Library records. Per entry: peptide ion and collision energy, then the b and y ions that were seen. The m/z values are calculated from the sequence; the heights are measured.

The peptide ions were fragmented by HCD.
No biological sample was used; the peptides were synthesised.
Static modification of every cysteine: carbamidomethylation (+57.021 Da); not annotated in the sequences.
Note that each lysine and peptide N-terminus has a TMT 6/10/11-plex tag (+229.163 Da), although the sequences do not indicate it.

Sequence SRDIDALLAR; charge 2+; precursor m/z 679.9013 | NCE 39
175.119  999 <y1+>,
246.156  60 <y2+>,
408.724  260 <b5++>,
444.243  160 <b6++>,
473.303  150 <b2+>,
500.785  280 <b7++>,
543.361  839 <y5+>,
557.327  180 <b8++>,
588.330  120 <b3+>,
592.845  130 <b9++>,
658.388  140 <y6+>,
771.472  180 <y7+>,
816.441  509 <b5+>,
886.499  120 <y8+>,
887.478  160 <b6+>,
1000.562  100 <b7+>

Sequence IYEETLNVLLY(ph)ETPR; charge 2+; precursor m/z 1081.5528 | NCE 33
175.119  140 <y1+>,
272.172  500 <y2+>,
343.254  999 <b1+>,
373.219  330 <y3+>,
502.262  70 <y4+>,
506.318  390 <b2+>,
635.360  400 <b3+>,
745.292  160 <y5+>,
764.403  390 <b4+>,
858.376  230 <y6+>,
865.450  320 <b5+>,
971.460  300 <y7+>,
978.535  310 <b6+>,
1070.528  160 <y8+>,
1092.578  360 <b7+>,
1184.571  290 <y9+>,
1191.646  410 <b8+>,
1297.655  200 <y10+>,
1304.730  310 <b9+>,
1398.703  190 <y11+>,
1417.814  120 <b10+>,
1527.745  110 <y12+>,
1656.788  80 <y13+>,
1819.851  290 <y14+>

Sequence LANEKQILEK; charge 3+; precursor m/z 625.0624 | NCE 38
343.254  185 <b1+>,
376.276  222 <y1+>,
414.291  111 <b2+>,
505.318  185 <y2+>,
507.821  148 <b5++>,
528.334  74 <b3+>,
571.850  333 <b6++>,
608.905  148 <y6++>,
618.402  296 <y3+>,
628.392  259 <b7++>,
657.377  111 <b4+>,
673.426  74 <y7++>,
684.934  148 <b8++>,
730.448  111 <y8++>,
731.486  148 <y4+>,
749.456  111 <b9++>,
765.966  259 <y9++>,
859.545  999 <y5+>

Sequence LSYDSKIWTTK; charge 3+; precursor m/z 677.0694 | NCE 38
343.254  420 <b1+>,
376.276  519 <y1+>,
430.286  220 <b2+>,
477.323  300 <y2+>,
576.837  430 <b6++>,
578.371  539 <y3+>,
593.350  60 <b3+>,
617.900  60 <y6++>,
633.379  330 <b7++>,
661.416  999 <y7++>,
708.377  739 <b4+>,
718.929  80 <y8++>,
726.419  220 <b8++>,
764.450  659 <y4+>,
776.942  160 <b9++>,
795.409  90 <b5+>,
800.461  110 <y9++>,
827.466  80 <b10++>,
843.977  310 <y10++>,
877.534  240 <y5+>

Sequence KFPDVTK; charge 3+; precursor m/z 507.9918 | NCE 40
294.218  280 <b1++>,
367.752  200 <b2++>,
376.276  300 <y1+>,
394.739  20 <y5++>,
416.278  20 <b3++>,
473.792  999 <b4++>,
477.323  320 <y2+>,
523.326  70 <b5++>,
573.850  50 <b6++>,
576.392  509 <y3+>,
587.428  140 <b1+>,
691.419  130 <y4+>,
734.497  50 <b2+>,
788.472  490 <y5+>,
935.540  180 <y6+>,
946.576  140 <b4+>,
1045.645  30 <b5+>,
1146.692  10 <b6+>

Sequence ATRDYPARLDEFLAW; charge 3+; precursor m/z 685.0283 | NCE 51
205.097  999 <y1+>,
276.134  156 <y2+>,
279.682  187 <b3++>,
301.207  843 <b1+>,
337.195  702 <b4++>,
402.255  234 <b2+>,
418.727  250 <b5++>,
467.253  109 <b6++>,
502.772  172 <b7++>,
536.287  234 <y4+>,
580.822  109 <b8++>,
637.364  62 <b9++>,
673.383  250 <b4+>,
694.878  234 <b10++>,
759.399  31 <b11++>,
836.446  31 <b5+>,
1004.536  47 <b7+>